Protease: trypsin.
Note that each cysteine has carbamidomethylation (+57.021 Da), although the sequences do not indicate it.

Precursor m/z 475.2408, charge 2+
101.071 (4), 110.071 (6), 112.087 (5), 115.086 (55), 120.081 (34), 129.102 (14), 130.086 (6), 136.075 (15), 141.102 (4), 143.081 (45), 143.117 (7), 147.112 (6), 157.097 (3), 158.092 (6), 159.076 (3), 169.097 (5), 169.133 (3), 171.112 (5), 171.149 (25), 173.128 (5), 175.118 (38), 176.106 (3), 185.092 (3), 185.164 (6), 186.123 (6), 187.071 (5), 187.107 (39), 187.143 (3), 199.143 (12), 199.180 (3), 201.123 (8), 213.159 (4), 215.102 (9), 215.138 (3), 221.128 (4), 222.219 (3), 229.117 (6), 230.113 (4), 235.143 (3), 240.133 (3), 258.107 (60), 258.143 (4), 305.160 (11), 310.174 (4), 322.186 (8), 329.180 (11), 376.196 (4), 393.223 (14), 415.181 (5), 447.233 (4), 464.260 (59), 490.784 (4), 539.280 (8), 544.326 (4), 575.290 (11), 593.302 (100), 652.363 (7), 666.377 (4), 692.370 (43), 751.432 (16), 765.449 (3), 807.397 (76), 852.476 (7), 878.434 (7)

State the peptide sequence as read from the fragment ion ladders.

The precursor, m/z 475.2408 with charge state 2+, has neutral mass 948.467 Da.

Reading the y ions from the C-terminus, with water plus a proton (19.018) as the start:
y1 175.118: +156.100 = R
y2 322.186: +147.068 = F
y3 393.223: +71.037 = A
y4 464.260: +71.037 = A
y5 593.302: +129.042 = E
y6 692.370: +99.068 = V
y7 807.397: +115.027 = D
y8 878.434: +71.037 = A
From the end of the y ladder to the whole peptide (MH+): 71.04 = A

The b series is read from the N-terminus and starts from a proton (1.007):
b2 143.081: +142.074 = a gap consistent with A + A
b3 258.107: +115.026 = D

The peptide assignment is AADVEAAFR, for which the calculated mass is 948.466 Da.

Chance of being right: 99%
Peak annotations:
- y5, 593.302
- y7, 807.397
- b3, 258.107
- y4, 464.260
- a2, 115.086
- b2, 143.081
- y6, 692.370
- int. DV-CO, 187.107
- y1, 175.118
- F immonium, 120.081
- y3, 393.223
- y5-H2O, 575.290
- y2-NH3, 305.160
- int. DV, 215.102
- y2, 322.186
- int. VE-CO, 201.123
- y8, 878.434
- y1-NH3, 158.092
- int. VE, 229.117
- int. ADVE, 415.181
- int. AD, 187.071
- R-NH3 immonium, 112.087
- y4-NH3, 447.233
- a3, 230.113
- y3-NH3, 376.196
- int. AD-CO, 159.076